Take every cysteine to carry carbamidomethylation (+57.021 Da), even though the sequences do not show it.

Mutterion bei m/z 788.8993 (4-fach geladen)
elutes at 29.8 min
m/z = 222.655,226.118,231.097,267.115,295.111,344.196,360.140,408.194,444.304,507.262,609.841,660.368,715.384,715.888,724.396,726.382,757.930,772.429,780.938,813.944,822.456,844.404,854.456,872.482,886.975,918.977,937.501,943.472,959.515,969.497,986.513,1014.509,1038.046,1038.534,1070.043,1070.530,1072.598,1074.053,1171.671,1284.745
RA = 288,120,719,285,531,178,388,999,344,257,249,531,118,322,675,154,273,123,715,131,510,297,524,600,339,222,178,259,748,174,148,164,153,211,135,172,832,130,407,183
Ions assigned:
y3^2 222.66
b2 231.10
b3 360.14
y3 444.30
y10^2 609.84
y12-H2O^2 715.38
y12-NH3^2 715.89
y12^2 724.40
y13-NH3^2 772.43
y13^2 780.94
y14-CH4SO^2 822.46
b7 844.40
y14^2 854.46
y15-CH4SO^2 886.98
y15^2 918.98
y16-CH4SO^2 937.50
b8 943.47
y16^2 969.50
a9 986.51
b9 1014.51
y18-CH4SO^2 1038.05
y18^2 1070.04
Assignment: TEELNKEVASNTEM[Oxidation]IQTSKTEITDLRR
Conf.: 98%
Other candidates: nothing close
Modified residues: oxidation on M14 | Matched intensity: 51% | Cleavages seen: 12 of 26 | From protein: Keratin, type I cytoskeletal 15 (KRT15, P19012) | Location: 301-327 | Protein's organism: Homo sapiens | Measured neutral mass: 3151.568 Da | Order not shown by the fragments: T1-E2, L4-E7, S10-N11, Q16-T17, S18-D24, L25-R27

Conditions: The biological source of the sample is Homo sapiens. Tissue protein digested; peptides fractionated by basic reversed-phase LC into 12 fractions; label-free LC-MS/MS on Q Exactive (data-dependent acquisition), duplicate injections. The sample: material: lung tissue; clinical group: lung squamous cell carcinoma tumor; method: label-free LC-MS/MS, Q Exactive, basic reversed-phase fractionation; fraction: bRPLC fraction 02. Peptides were generated by digestion with trypsin. The fragments were produced by HCD.